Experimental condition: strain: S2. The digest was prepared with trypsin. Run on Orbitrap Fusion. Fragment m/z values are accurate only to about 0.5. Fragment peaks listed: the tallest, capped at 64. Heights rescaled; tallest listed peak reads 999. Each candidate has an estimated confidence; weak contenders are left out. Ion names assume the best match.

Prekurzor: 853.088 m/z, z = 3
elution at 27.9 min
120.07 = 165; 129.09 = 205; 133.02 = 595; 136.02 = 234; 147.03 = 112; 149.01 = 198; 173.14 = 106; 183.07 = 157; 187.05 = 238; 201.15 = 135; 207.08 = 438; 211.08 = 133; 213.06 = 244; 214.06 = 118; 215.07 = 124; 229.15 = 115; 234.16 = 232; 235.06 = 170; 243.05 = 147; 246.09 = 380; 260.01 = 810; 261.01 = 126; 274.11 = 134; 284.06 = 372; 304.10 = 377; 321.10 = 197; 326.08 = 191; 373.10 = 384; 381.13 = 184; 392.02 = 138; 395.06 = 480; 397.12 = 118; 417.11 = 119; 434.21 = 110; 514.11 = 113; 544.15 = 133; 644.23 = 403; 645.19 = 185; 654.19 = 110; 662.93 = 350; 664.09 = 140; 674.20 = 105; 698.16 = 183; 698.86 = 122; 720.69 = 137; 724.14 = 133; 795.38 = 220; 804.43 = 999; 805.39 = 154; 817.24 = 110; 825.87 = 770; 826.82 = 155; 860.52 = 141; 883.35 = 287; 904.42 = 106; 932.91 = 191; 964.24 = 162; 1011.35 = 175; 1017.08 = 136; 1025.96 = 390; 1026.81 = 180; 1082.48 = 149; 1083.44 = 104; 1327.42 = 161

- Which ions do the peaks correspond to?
  129.09 y1-H2O+, 136.02 Y immonium, 147.03 y1+, 234.16 y2+, 243.05 b2-NH3+, 260.01 b2+, 274.11 y5++, 304.10 y3-NH3+, 321.10 y3+, 373.10 b3+, 417.11 y4-NH3+, 434.21 y4+, 644.23 y6+, 645.19 y6+ M+1, 662.93 y12++, 698.16 y13++, 795.38 y15-H2O++, 804.43 y15++, 904.42 y17++, 1011.35 y19++ or y9+

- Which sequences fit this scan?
  MQLYDVSLPDAPTDETHPLISSK, probability 0.99

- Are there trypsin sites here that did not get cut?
  None were missed.